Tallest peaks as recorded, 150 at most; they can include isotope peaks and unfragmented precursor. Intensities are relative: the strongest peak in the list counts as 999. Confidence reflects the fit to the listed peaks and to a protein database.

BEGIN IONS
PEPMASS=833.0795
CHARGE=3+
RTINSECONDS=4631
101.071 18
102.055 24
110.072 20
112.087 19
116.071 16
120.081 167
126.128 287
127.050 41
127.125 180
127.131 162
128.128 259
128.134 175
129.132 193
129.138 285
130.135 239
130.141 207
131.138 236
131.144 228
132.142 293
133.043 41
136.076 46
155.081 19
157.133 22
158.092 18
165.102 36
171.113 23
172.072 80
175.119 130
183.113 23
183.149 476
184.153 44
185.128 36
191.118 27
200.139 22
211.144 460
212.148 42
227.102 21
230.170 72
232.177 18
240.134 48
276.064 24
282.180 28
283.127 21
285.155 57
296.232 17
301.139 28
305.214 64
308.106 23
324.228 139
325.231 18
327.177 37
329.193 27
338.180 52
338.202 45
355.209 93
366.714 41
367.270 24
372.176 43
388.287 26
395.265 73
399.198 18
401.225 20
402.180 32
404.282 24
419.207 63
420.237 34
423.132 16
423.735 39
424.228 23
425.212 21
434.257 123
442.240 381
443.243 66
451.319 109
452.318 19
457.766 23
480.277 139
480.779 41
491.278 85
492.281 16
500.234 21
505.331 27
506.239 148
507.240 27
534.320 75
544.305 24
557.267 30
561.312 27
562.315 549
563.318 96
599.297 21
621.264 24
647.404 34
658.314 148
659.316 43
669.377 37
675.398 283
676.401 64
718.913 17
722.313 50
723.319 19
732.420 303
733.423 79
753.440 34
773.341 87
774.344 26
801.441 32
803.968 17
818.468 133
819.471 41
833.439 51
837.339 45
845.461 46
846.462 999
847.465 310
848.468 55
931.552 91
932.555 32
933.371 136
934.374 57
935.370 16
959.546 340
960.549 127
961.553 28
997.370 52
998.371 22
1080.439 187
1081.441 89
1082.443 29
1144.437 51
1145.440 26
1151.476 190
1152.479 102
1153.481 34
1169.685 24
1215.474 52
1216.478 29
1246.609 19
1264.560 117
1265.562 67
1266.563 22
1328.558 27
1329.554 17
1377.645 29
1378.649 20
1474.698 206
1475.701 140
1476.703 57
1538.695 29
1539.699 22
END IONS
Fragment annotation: immonium E at 102.055 | immonium R-NH3 at 112.087 | immonium F at 120.081 | reporter ion at 126.128 | reporter ion at 127.125 | reporter ion at 127.131 | reporter ion at 128.128 | reporter ion at 128.134 | reporter ion at 129.132 | reporter ion at 129.138 | reporter ion at 130.135 | reporter ion at 130.141 | reporter ion at 131.138 | reporter ion at 131.144 | reporter ion at 132.142 | immonium C(cam) at 133.043 | internal-AL-CO at 157.133 | y_1-NH3 at 158.092 | internal-LG at 171.113 | internal-GN at 172.072 | y_1 at 175.119 | internal-IP-CO at 183.149 | internal-IP-CO+i at 184.153 | internal-AL at 185.128 | internal-IP at 211.144 | internal-IP+i at 212.148 | internal-C(cam)D at 276.064 | internal-LGN at 285.155 | tag ion at 305.214 | internal-FC(cam) at 308.106 | internal-IPI at 324.228 | internal-IPI+i at 325.231 | y_3-CH4SO at 355.209 | internal-PIIA at 395.265 | y_3-NH3 at 402.180 | y_3 at 419.207 | internal-FC(cam)D at 423.132 | b_1 at 434.257 | y_4-CH4SO at 442.240 | y_4-CH4SO+i at 443.243 | b_2 at 491.278 | b_2+i at 492.281 | y_4 at 506.239 | y_4+i at 507.240 | a_3 at 534.320 | b_3-H2O at 544.305 | y_5-CH4SO at 557.267 | b_3 at 562.315 | b_3+i at 563.318 | y_5 at 621.264 | a_4 at 647.404 | y_6-CH4SO at 658.314 | y_6-CH4SO+i at 659.316 | b_4 at 675.398 | b_4+i at 676.401 | y_6 at 722.313 | y_6+i at 723.319 | b_5 at 732.420 | b_5+i at 733.423 | y_7-CH4SO at 773.341 | y_7-CH4SO+i at 774.344 | a_6 at 818.468 | a_6+i at 819.471 | y_7 at 837.339 | b_6 at 846.462 | b_6+i at 847.465 | b_6+2i at 848.468 | a_7 at 931.552 | a_7+i at 932.555 | y_8-CH4SO at 933.371 | y_8-CH4SO+i at 934.374 | y_8-CH4SO+2i at 935.370 | b_7 at 959.546 | b_7+i at 960.549 | b_7+2i at 961.553 | y_8 at 997.370 | y_8+i at 998.371 | y_9-CH4SO at 1080.439 | y_9-CH4SO+i at 1081.441 | y_9-CH4SO+2i at 1082.443 | y_9 at 1144.437 | y_9+i at 1145.440 | y_10-CH4SO at 1151.476 | y_10-CH4SO+i at 1152.479 | y_10-CH4SO+2i at 1153.481 | b_9 at 1169.685 | y_10 at 1215.474 | y_10+i at 1216.478 | y_11-CH4SO at 1264.560 | y_11-CH4SO+i at 1265.562 | y_11-CH4SO+2i at 1266.563 | y_11 at 1328.558 | y_11+i at 1329.554 | y_12-CH4SO at 1377.645 | y_12-CH4SO+i at 1378.649 | y_13-CH4SO at 1474.698 | y_13-CH4SO+i at 1475.701 | y_13-CH4SO+2i at 1476.703 | y_13 at 1538.695 | y_13+i at 1539.699
Match: (tmtpro)-EGALGNIPIIAFC(cam)DTDSPM(ox)R
Assignment confidence: 0.90
PTMs: a TMTpro tag on the N-terminus, carbamidomethylation on C13 and oxidation on M19 | Formula: C101[13C]7H174N26[15N]2O35S2 | Calculated mass: 2496.2313 Da | Mass error: -5.9 ppm | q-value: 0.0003 | Precursor neutral mass: 2496.217 Da | Residues whose order the peaks leave open: P8-I9, P18-M19

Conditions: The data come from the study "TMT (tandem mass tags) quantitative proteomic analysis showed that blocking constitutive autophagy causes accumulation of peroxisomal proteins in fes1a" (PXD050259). The sample was sourced from Arabidopsis thaliana. Experimental condition: material: seedlings; medium: MS solid medium. The proteins were cleaved with trypsin. Tandem mass spectra were obtained on Q Exactive HF by means of HCD fragmentation.